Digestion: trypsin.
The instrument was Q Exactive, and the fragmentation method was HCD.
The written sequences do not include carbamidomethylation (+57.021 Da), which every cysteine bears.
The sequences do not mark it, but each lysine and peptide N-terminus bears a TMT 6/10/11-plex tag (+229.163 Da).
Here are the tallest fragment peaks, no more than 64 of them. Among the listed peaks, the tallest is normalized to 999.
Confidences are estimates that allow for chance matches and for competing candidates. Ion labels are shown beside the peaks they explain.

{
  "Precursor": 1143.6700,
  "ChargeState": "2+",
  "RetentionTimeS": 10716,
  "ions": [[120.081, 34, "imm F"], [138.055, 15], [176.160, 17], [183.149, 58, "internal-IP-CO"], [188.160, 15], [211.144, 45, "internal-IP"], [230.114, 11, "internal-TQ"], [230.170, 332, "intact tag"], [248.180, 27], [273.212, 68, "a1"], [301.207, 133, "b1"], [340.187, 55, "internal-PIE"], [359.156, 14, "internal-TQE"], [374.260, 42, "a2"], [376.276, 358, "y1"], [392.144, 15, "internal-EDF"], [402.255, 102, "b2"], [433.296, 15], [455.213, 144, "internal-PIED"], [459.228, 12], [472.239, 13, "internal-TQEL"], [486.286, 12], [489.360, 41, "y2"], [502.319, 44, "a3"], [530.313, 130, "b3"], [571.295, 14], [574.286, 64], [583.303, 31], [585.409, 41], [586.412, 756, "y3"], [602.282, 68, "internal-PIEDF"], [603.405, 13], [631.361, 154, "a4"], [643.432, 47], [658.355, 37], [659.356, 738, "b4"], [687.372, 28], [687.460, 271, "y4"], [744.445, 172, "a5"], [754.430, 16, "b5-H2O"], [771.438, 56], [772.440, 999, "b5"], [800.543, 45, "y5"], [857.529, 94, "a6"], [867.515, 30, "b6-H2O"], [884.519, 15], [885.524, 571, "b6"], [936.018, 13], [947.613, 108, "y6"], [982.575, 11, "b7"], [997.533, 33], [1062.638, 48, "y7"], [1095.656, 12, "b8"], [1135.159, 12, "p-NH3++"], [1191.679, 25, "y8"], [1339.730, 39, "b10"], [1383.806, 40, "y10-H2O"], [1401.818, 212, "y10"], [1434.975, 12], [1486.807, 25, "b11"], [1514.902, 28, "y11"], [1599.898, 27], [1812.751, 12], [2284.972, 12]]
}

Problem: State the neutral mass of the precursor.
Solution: The expression (m/z − 1.00728) × 2 evaluates to 2285.325 Da.

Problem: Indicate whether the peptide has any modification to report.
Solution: No, there is none to report.

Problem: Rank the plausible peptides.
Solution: ATQELIPIEDFITPLK (99%)

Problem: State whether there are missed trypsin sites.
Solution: It has none.

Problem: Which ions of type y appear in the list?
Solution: y1, y2, y3, y4, y5, y6, y7, y8, y10 and y11.

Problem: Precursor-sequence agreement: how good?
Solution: Using the theoretical m/z of 1143.6717, one obtains an error of -1.5 ppm.

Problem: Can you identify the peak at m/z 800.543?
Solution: The ion y5 accounts for m/z 800.543: the last 5 residues (ITPLK), charge 1+.